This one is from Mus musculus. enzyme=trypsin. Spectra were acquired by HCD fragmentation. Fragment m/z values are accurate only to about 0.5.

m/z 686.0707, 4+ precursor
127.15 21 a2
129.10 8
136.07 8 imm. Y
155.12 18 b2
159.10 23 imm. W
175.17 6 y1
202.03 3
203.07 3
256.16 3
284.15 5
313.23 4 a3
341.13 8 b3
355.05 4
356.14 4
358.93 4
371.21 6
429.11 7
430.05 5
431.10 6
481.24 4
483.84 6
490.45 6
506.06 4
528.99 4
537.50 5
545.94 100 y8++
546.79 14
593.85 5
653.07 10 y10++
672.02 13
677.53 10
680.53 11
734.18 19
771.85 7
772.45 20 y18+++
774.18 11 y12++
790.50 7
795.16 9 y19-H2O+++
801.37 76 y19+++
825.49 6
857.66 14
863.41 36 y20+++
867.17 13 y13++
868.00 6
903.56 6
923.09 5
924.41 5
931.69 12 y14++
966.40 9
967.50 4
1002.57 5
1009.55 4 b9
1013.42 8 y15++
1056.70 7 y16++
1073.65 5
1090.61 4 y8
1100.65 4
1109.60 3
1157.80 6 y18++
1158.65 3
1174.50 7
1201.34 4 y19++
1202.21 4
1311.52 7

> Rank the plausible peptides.
GPWSDSSYEWNKVDPYEREQLR [0.99]

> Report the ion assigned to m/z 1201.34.
m/z 1201.34 is labelled y19++, which refers to the last 19 residues (SDSSYEWNKVDPYEREQLR), charge 2+.

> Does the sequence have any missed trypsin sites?
Uncut after K12 and R18; total 2.